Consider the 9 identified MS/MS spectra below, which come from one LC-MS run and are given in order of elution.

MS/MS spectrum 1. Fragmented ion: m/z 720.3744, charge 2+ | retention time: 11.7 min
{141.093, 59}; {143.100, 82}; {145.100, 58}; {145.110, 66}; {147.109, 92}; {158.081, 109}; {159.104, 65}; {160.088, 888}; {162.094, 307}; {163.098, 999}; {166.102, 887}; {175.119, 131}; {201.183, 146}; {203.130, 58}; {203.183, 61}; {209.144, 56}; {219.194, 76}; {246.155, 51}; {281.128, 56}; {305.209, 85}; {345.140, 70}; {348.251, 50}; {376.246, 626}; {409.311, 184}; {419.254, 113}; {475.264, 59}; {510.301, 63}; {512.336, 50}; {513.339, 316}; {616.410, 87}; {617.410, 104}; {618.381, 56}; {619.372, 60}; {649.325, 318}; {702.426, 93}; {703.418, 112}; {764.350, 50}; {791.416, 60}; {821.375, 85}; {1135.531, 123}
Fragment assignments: 175.119 is y1 +R, 246.155 is y2 +A, 475.264 is y4 +TQ, 649.325 is y6 +SS, 764.350 is y7 +D, 821.375 is y8 +G, 419.254 is b1 +[iTRAQ8plex]-N, 619.372 is b3 +TV, 791.416 is b5 +GD, 305.209 is tag ion
Likeliest peptide: [iTRAQ8plex]-NTVGDSSTQAR
Match confidence: 90%
Modifications: an iTRAQ 8-plex tag on the N-terminus
Bonds covered: 7 of 10
Species: Microcystis aeruginosa
Observed mass: 1438.734 Da
Residues whose order the peaks leave open: T2-V3, T8-Q9

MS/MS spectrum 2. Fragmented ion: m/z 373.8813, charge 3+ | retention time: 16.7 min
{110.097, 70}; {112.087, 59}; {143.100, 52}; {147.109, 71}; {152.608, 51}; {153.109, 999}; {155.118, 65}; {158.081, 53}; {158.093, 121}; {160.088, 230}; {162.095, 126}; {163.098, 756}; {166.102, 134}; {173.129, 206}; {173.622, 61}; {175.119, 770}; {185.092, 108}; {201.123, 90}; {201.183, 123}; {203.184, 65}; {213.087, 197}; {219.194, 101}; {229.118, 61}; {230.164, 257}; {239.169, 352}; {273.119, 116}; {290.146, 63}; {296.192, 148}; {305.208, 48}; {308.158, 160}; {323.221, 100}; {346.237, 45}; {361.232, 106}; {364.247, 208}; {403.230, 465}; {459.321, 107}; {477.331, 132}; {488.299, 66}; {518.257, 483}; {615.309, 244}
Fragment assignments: 175.119 is y1 +R, 290.146 is y2 +D, 403.230 is y3 +L, 518.257 is y4 +D, 615.309 is y5 +P, 308.158 is y5^2, 158.093 is y1-17, 273.119 is y2-17, 364.247 is a1, 477.331 is a2, 112.087 is imm. R-17
Likeliest peptide: [iTRAQ8plex]-SLPDLDR
Match confidence: 99%
Modifications: an iTRAQ 8-plex tag on the N-terminus
Bonds covered: 5 of 6
Species: Microcystis aeruginosa
Observed mass: 1118.622 Da
Residues whose order the peaks leave open: S1-L2

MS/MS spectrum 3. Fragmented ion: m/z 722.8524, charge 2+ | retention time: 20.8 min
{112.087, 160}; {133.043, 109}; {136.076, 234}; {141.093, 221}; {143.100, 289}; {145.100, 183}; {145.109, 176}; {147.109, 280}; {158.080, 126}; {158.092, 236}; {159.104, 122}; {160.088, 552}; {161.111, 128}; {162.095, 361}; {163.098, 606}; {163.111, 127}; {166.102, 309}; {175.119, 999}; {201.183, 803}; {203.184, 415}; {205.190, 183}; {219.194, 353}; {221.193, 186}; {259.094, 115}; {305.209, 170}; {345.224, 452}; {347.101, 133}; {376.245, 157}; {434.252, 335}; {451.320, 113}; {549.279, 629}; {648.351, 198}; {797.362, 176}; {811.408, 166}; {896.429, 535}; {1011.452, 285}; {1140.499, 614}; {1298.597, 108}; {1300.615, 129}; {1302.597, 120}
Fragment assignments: 175.119 is y1 +R, 345.224 is y3 +GI, 797.362 is y6 +YC[Carbamidomethyl]E, 896.429 is y7 +V, 1011.452 is y8 +D, 434.252 is b1 +[iTRAQ8plex]-E, 549.279 is b2 +D, 648.351 is b3 +V, 811.408 is b4 +Y, 158.092 is y1-17, 347.101 is internal C[Carbamidomethyl]EG, 112.087 is imm. R-17, 133.043 is imm. C(cam), 136.076 is imm. Y
Likeliest peptide: [iTRAQ8plex]-EDVYC[Carbamidomethyl]EGIR
Match confidence: 99%
Modifications: an iTRAQ 8-plex tag on the N-terminus and carbamidomethylation on C5
Bonds covered: 6 of 8
Species: Microcystis aeruginosa
Observed mass: 1443.690 Da
Residues whose order the peaks leave open: C5-E6, G7-I8

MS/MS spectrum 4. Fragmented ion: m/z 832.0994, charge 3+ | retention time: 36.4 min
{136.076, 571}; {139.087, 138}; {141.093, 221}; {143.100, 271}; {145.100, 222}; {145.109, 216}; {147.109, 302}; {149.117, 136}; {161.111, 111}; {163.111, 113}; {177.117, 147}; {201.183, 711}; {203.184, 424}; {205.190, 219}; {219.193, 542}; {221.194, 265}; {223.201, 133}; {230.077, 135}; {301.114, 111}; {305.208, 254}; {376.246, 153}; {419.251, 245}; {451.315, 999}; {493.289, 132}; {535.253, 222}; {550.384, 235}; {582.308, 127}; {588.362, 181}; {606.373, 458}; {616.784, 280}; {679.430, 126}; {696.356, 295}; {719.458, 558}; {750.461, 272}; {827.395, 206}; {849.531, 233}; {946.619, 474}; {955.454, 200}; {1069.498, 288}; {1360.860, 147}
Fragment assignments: 451.315 is y1 +K[iTRAQ8plex], 550.384 is y2 +V, 679.430 is y3 +E, 750.461 is y4 +A, 849.531 is y5 +V, 419.251 is b1 +[iTRAQ8plex]-N, 582.308 is b2 +Y, 696.356 is b3 +N, 827.395 is b4 +M, 955.454 is b5 +Q, 1069.498 is b6 +N, 301.114 is internal AND, 136.076 is imm. Y, 305.208 is tag ion
Likeliest peptide: [iTRAQ8plex]-NYNMQNYANDIVAEVK[iTRAQ8plex]
Match confidence: 99%
Modifications: an iTRAQ 8-plex tag on the N-terminus and an iTRAQ 8-plex tag on K16
Bonds covered: 11 of 15
Species: Microcystis aeruginosa
Observed mass: 2493.276 Da
Residues whose order the peaks leave open: Y7-I11

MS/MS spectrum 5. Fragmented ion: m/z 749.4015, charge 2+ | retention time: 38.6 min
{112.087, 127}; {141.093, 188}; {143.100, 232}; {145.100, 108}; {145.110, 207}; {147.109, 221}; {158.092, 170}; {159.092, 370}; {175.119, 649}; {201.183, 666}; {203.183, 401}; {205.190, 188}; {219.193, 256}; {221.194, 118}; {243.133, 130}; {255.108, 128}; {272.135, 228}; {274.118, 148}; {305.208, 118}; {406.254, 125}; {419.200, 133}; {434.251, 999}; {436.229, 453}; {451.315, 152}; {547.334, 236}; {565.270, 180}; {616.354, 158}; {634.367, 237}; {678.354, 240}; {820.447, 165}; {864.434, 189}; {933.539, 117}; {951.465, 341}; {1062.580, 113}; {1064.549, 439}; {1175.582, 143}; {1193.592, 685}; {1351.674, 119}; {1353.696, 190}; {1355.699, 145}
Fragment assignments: 175.119 is y1 +R, 436.229 is y3 +FN, 565.270 is y4 +E, 678.354 is y5 +L, 864.434 is y6 +W, 951.465 is y7 +S, 1064.549 is y8 +L, 434.251 is b1 +[iTRAQ8plex]-E, 547.334 is b2 +L, 634.367 is b3 +S, 820.447 is b4 +W, 933.539 is b5 +L, 1062.580 is b6 +E, 158.092 is y1-17, 272.135 is y2-17, 419.200 is y3-17, 616.354 is b3-18, 406.254 is a1, 243.133 is internal LE, 274.118 is internal SW, 112.087 is imm. R-17, 159.092 is imm. W
Likeliest peptide: [iTRAQ8plex]-ELSWLEFNR
Match confidence: 99%
Modifications: an iTRAQ 8-plex tag on the N-terminus
Bonds covered: 7 of 8
Species: Microcystis aeruginosa
Observed mass: 1496.788 Da
Residues whose order the peaks leave open: F7-N8

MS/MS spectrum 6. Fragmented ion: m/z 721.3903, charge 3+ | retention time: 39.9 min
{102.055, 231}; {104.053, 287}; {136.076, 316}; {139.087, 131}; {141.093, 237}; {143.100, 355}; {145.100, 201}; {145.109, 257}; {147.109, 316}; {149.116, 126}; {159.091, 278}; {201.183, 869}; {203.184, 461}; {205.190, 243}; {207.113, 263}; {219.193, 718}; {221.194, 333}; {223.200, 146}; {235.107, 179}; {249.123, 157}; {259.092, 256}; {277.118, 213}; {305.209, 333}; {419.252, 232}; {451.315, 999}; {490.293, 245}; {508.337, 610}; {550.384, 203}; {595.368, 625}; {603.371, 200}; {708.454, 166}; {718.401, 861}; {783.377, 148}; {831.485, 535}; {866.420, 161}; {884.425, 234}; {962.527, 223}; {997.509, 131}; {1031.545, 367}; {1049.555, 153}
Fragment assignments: 451.315 is y1 +K[iTRAQ8plex], 508.337 is y2 +G, 595.368 is y3 +S, 708.454 is y4 +L, 419.252 is b1 +[iTRAQ8plex]-N, 490.293 is b2 +A, 603.371 is b3 +L, 718.401 is b4 +D, 831.485 is b5 +L, 962.527 is b6 +M, 1049.555 is b7 +S, 1031.545 is b7-18, 207.113 is internal SF-28, 235.107 is internal SF, 249.123 is internal FE-28, 259.092 is internal EE, 277.118 is internal FE, 102.055 is imm. E, 104.053 is imm. M, 305.209 is tag ion
Likeliest peptide: [iTRAQ8plex]-NALDLMSFEELSGK[iTRAQ8plex]
Match confidence: 99%
Modifications: an iTRAQ 8-plex tag on the N-terminus and an iTRAQ 8-plex tag on K14
Bonds covered: 11 of 13
Species: Microcystis aeruginosa
Observed mass: 2161.149 Da
Residues whose order the peaks leave open: F8-E10

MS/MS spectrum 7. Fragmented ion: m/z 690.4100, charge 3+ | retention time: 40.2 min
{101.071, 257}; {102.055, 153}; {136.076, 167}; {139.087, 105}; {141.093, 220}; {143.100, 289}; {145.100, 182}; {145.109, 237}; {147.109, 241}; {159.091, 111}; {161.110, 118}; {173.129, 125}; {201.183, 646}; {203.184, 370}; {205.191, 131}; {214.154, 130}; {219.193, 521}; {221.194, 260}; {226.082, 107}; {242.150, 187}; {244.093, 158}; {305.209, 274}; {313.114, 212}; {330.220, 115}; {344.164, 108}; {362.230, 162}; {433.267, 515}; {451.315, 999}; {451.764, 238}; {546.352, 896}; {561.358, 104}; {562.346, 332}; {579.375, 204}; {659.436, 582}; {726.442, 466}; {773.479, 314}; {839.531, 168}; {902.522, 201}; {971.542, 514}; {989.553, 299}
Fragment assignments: 451.315 is y1 +K[iTRAQ8plex], 579.375 is y2 +Q, 726.442 is y3 +F, 839.531 is y4 +I, 362.230 is b1 +[iTRAQ8plex]-G, 433.267 is b2 +A, 546.352 is b3 +L, 659.436 is b4 +L, 773.479 is b5 +N, 902.522 is b6 +E, 989.553 is b7 +S, 562.346 is y2-17, 971.542 is b7-18, 214.154 is internal IQ-28, 226.082 is internal NE-18, 242.150 is internal IQ, 244.093 is internal NE, 101.071 is imm. Q, 102.055 is imm. E, 305.209 is tag ion
Likeliest peptide: [iTRAQ8plex]-GALLNESIQIFQK[iTRAQ8plex]
Match confidence: 99%
Modifications: an iTRAQ 8-plex tag on the N-terminus and an iTRAQ 8-plex tag on K13
Bonds covered: 11 of 12
Species: Microcystis aeruginosa
Observed mass: 2068.208 Da
Residues whose order the peaks leave open: I8-Q9

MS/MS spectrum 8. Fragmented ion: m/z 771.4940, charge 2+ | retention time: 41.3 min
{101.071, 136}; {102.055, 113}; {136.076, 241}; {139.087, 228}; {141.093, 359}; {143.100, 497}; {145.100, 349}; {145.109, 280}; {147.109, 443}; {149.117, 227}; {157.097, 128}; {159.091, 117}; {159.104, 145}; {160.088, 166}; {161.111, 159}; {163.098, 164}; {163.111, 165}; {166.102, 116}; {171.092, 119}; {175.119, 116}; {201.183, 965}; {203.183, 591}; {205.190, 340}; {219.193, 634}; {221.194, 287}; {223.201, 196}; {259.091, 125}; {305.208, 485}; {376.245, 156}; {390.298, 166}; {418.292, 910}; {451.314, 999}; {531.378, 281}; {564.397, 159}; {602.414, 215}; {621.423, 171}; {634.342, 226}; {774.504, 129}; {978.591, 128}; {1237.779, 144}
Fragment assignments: 451.314 is y1 +K[iTRAQ8plex], 564.397 is y2 +I, 621.423 is y3 +G, 418.292 is b1 +[iTRAQ8plex]-L, 531.378 is b2 +L, 602.414 is b3 +A, 774.504 is b5 +TA, 978.591 is b7 +FG, 390.298 is a1, 305.208 is tag ion
Likeliest peptide: [iTRAQ8plex]-LLATAFGIK[iTRAQ8plex]
Match confidence: 99%
Modifications: an iTRAQ 8-plex tag on the N-terminus and an iTRAQ 8-plex tag on K9
Bonds covered: 7 of 8
Species: Microcystis aeruginosa
Observed mass: 1540.973 Da
Residues whose order the peaks leave open: T4-A5

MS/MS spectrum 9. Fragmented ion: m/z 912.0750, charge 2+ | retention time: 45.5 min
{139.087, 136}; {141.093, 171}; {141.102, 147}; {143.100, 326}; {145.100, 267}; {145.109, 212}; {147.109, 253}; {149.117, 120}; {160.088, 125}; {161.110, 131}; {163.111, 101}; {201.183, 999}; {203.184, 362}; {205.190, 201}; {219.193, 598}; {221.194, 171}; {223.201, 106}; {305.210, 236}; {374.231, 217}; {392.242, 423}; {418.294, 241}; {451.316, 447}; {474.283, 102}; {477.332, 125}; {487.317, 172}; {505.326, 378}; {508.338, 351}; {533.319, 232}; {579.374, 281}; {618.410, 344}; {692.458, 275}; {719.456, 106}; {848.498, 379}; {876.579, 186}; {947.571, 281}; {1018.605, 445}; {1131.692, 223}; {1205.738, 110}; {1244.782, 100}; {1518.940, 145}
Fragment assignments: 451.316 is y1 +K[iTRAQ8plex], 508.338 is y2 +G, 579.374 is y3 +A, 692.458 is y4 +L, 876.579 is y6 +AI, 1205.738 is y9 +TEV, 392.242 is b1 +[iTRAQ8plex]-S, 505.326 is b2 +L, 618.410 is b3 +L, 719.456 is b4 +T, 848.498 is b5 +E, 947.571 is b6 +V, 1018.605 is b7 +A, 1131.692 is b8 +I, 1244.782 is b9 +L, 487.317 is b2-18, 477.332 is a2, 305.210 is tag ion
Likeliest peptide: [iTRAQ8plex]-SLLTEVAILAGK[iTRAQ8plex]
Match confidence: 99%
Modifications: an iTRAQ 8-plex tag on the N-terminus and an iTRAQ 8-plex tag on K12
Bonds covered: 11 of 11
Species: Microcystis aeruginosa
Observed mass: 1822.135 Da
Residues whose order the peaks leave open: none

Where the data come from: Organism of origin: Microcystis aeruginosa. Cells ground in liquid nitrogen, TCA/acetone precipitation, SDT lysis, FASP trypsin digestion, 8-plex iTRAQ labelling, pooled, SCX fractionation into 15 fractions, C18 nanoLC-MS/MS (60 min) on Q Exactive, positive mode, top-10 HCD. Recorded for this sample: strain: FACHB-905; material: cells; medium: BG-11 with varied phosphorus; time: 7 days; mixed conditions: phosphorus 5.4 mg/L (2 replicates), 0.054 mg/L (3 replicates), 0 mg/L (3 replicates); fraction: SCX fraction 5. Proteolytic enzyme: trypsin. Note that the data were acquired on Q Exactive HF with HCD fragmentation.